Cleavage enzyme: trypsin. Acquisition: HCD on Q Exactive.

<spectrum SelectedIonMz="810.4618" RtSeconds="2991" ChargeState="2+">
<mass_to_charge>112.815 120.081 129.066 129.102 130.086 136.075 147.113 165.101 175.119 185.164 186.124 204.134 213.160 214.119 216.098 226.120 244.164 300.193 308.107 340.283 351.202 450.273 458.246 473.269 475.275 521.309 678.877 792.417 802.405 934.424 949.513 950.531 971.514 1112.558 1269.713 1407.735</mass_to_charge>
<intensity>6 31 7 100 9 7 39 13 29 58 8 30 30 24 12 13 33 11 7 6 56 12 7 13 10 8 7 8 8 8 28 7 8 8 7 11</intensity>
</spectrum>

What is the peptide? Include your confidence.
1. VLSAGDKSNVKAVFGK (confidence 99%)

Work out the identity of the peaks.
y1-H2O 129.102
a2 185.164
y3 351.202
y1 147.113
immonium F 120.081
b2 213.160
y2 204.134
internal NV 214.119
internal SAG 216.098
y4 450.273
y14 1407.735
b3 300.193
y9^2 475.275
y1-NH3 130.086
y5 521.309
y2-H2O 186.124
b10 971.514
b13 1269.713
internal AG 129.066

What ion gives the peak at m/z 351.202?
The signal at m/z 351.202 is annotated y3: the last 3 residues (FGK), charge 1+.

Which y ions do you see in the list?
y1, y2, y3, y4, y5, y9 and y14.

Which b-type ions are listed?
b2, b3, b10 and b13.

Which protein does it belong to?
Putative hemoglobin alpha (B5G3P8), residues 2 to 17; number of other genes with the same peptide: 2.